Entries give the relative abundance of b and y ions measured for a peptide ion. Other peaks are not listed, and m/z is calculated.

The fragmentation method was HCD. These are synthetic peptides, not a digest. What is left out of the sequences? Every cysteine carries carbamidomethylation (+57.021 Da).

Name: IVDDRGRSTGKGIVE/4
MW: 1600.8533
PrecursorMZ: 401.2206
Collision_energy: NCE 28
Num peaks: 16
148.060 21 y1
213.160 3 b2
247.129 10 y2
300.161 1 b5(2+)
328.187 1 b3
387.223 4 y11(3+)
414.890 5 b12(3+)
425.565 27 y12(3+)
452.585 1 b13(3+)
463.908 29 y13(3+)
496.930 100 y14(3+)
580.331 1 y11(2+)
593.320 2 b11(2+)
599.315 2 b5
621.831 24 b12(2+)
678.373 2 b13(2+)

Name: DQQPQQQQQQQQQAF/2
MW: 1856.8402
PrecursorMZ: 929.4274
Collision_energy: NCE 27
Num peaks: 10
166.086 22 y1
244.093 71 b2
365.182 22 y3
372.151 100 b3
725.321 66 b6
853.380 35 b7
981.438 35 b8
1109.497 23 b9
1237.556 20 b10
1486.703 20 y12

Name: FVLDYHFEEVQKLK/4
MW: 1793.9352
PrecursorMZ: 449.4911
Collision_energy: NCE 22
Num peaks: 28
147.113 1 y1
247.144 13 b2
258.679 1 y4(2+)
260.197 1 y2
308.213 2 y5(2+)
360.228 1 b3
372.734 1 y6(2+)
386.549 1 y9(3+)
388.192 1 b6(2+)
388.292 1 y3
437.256 1 y7(2+)
440.903 15 y10(3+)
475.255 2 b4
479.245 4 y11(3+)
510.790 4 y8(2+)
516.350 4 y4
516.940 100 y12(3+)
526.248 1 b8(2+)
549.963 12 y13(3+)
579.319 3 y9(2+)
590.769 1 b9(2+)
615.419 1 y5
660.851 9 y10(2+)
718.364 21 y11(2+)
744.461 1 y6
774.906 5 y12(2+)
873.504 1 y7
1020.572 1 y8

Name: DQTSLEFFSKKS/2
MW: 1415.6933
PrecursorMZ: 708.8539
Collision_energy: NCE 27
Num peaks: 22
106.050 2 y1
234.145 29 y2
244.093 100 b2
345.140 29 b3
362.240 12 y3
432.173 6 b4
449.272 24 y4
536.787 4 y9(2+)
545.257 4 b5
587.311 34 y10(2+)
596.340 21 y5
651.340 29 y11(2+)
656.333 11 b11(2+)
674.299 10 b6
743.409 34 y6
821.368 6 b7
872.451 37 y7
985.535 22 y8
1055.468 3 b9
1072.567 44 y9
1173.615 49 y10
1183.563 2 b10

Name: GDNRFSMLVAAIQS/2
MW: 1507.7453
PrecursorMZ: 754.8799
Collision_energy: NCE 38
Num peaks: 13
106.050 16 y1
234.108 50 y2
347.193 7 y3
443.200 10 b4
461.216 28 b8(2+)
677.300 8 b6
808.341 43 b7
919.492 10 y9
921.425 100 b8
1020.493 37 b9
1091.530 44 b10
1162.567 94 b11
1275.651 16 b12

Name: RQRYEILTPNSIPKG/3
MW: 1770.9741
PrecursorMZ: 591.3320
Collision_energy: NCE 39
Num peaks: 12
204.134 69 y2
285.167 3 b2
301.187 89 y3
367.191 25 b5(2+)
423.733 13 b6(2+)
480.275 20 b7(2+)
530.799 55 b8(2+)
579.325 8 b9(2+)
636.346 89 b10(2+)
666.364 93 y12(2+)
679.862 100 b11(2+)
736.404 5 b12(2+)

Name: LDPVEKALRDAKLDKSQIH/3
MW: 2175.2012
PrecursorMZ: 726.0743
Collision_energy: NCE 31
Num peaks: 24
156.077 100 y1
229.118 12 b2
269.161 7 y2
326.171 9 b3
420.732 2 y7(2+)
484.251 5 y4
520.298 9 y9(2+)
612.346 10 y5
668.883 12 b12(2+)
682.377 3 b6
712.404 4 y12(2+)
725.425 3 b13(2+)
727.373 6 y6
747.923 8 y13(2+)
753.414 11 b7
782.938 3 b14(2+)
811.970 11 y14(2+)
840.457 11 y7
876.492 20 y15(2+)
926.026 7 y16(2+)
954.531 5 b17(2+)
974.552 22 y17(2+)
1011.073 6 b18(2+)
1336.758 2 b12

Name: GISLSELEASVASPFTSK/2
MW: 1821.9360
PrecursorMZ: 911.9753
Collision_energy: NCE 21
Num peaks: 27
147.113 8 y1
234.145 14 y2
258.145 8 b3
335.193 15 y3
371.229 6 b4
458.261 7 b5
579.314 84 y5
587.304 19 b6
666.346 100 y6
700.388 20 b7
737.383 81 y7
783.406 11 y15(2+)
826.923 14 y16(2+)
829.430 27 b8
836.451 38 y8
883.465 7 y17(2+)
900.467 41 b9
923.483 58 y9
987.499 16 b10
994.520 47 y10
1086.568 9 b11
1123.563 54 y11
1157.605 30 b12
1236.647 27 y12
1244.637 19 b13
1365.690 15 y13
1452.722 21 y14

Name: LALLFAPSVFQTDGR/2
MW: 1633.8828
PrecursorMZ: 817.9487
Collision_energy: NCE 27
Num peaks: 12
185.128 13 b2
232.140 5 y2
298.213 40 b3
411.297 6 b4
503.751 12 y9(2+)
558.365 6 b5
629.402 9 b6
723.342 7 y6
1006.495 100 y9
1077.532 47 y10
1224.601 42 y11
1337.685 11 y12

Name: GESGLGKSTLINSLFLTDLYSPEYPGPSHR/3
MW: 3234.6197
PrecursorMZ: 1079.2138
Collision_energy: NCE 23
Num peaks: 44
175.119 14 y1
315.166 5 b7(2+)
444.209 6 b5
501.230 5 b6
520.251 23 y9(2+)
553.284 7 y5
563.767 13 y10(2+)
622.828 11 b13(2+)
629.325 6 b7
645.299 12 y11(2+)
650.337 82 y6
679.370 13 b14(2+)
701.841 5 y12(2+)
716.357 6 b8
752.904 13 b15(2+)
759.355 5 y13(2+)
809.446 5 b16(2+)
809.878 9 y14(2+)
813.400 18 y7
859.970 10 b17(2+)
917.483 29 b18(2+)
930.489 11 b10
974.025 8 b19(2+)
996.497 6 y17(2+)
1039.496 100 y9
1043.573 16 b11
1055.557 8 b20(2+)
1097.034 17 y19(2+)
1099.073 11 b21(2+)
1126.528 83 y10
1157.616 5 b12
1210.118 5 y21(2+)
1244.648 5 b13
1289.591 63 y11
1293.652 6 b24(2+)
1304.158 13 y23(2+)
1357.732 18 b14
1402.675 15 y12
1504.801 6 b15
1517.702 13 y13
1589.806 6 y29(2+)
1618.750 14 y14
1731.834 8 y15
1878.902 5 y16

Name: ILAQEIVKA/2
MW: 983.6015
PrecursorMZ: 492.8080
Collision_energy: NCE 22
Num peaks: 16
218.150 13 y2
227.175 43 b2
298.213 5 b3
317.218 2 y3
379.724 4 y7(2+)
426.271 1 b4
430.302 2 y4
436.266 4 y8(2+)
448.284 6 b8(2+)
555.314 2 b5
559.345 5 y5
668.398 4 b6
687.404 10 y6
758.441 100 y7
767.466 11 b7
871.525 19 y8

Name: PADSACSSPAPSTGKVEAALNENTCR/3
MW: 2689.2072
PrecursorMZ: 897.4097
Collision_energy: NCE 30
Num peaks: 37
169.097 70 b2
175.119 15 y1
284.124 95 b3
335.150 6 y2
371.156 32 b4
436.197 9 y3
442.193 35 b5
550.240 26 y4
602.224 27 b6
679.283 20 y5
689.256 9 b7
702.849 7 y12(2+)
731.359 13 y13(2+)
776.288 24 b8
781.883 9 y14(2+)
793.326 49 y6
821.872 12 b17(2+)
873.926 100 y16(2+)
906.410 57 y7
909.444 17 y17(2+)
944.378 36 b10
949.452 13 b20(2+)
957.971 88 y18(2+)
977.447 56 y8
1001.487 33 y19(2+)
1045.003 37 y20(2+)
1048.484 62 y9
1125.018 40 y21(2+)
1160.536 34 y22(2+)
1177.527 76 y10
1178.540 36 b24(2+)
1204.052 15 y23(2+)
1261.566 29 y24(2+)
1276.595 62 y11
1297.084 9 y25(2+)
1461.711 14 y13
1746.844 12 y16

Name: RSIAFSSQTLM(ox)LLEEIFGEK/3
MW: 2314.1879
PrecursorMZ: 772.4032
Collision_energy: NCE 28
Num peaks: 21
147.113 20 y1
333.177 32 y3
480.245 36 y4
489.754 21 b9(2+)
546.296 42 b10(2+)
593.329 12 y5
612.813 11 y10(2+)
619.814 57 b11(2+)
662.362 10 b6
669.355 20 y11(2+)
676.356 54 b12(2+)
722.372 44 y6
732.898 11 b13(2+)
797.419 11 b14(2+)
851.415 100 y7
964.499 91 y8
978.500 71 b9
1077.583 60 y9
1091.584 29 b10
1224.618 45 y10
1337.702 20 y11

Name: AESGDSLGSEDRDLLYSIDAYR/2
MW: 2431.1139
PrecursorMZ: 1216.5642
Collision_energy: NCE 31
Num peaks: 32
175.119 18 y1
201.087 2 b2
338.182 3 y2
409.219 68 y3
460.167 2 b5
524.246 5 y4
547.199 1 b6
637.330 2 y5
660.284 2 b7
692.865 39 y11(2+)
724.362 8 y6
750.378 14 y12(2+)
858.415 2 y14(2+)
886.926 5 y15(2+)
887.426 10 y7
933.380 2 b10
943.468 4 y16(2+)
986.984 100 y17(2+)
1000.510 4 y8
1012.458 1 b19(2+)
1044.498 2 y18(2+)
1048.406 3 b11
1073.008 2 y19(2+)
1113.594 16 y9
1116.524 32 y20(2+)
1204.508 3 b12
1228.621 3 y10
1319.535 11 b13
1384.722 6 y11
1432.619 2 b14
1545.703 3 b15
1908.882 1 b18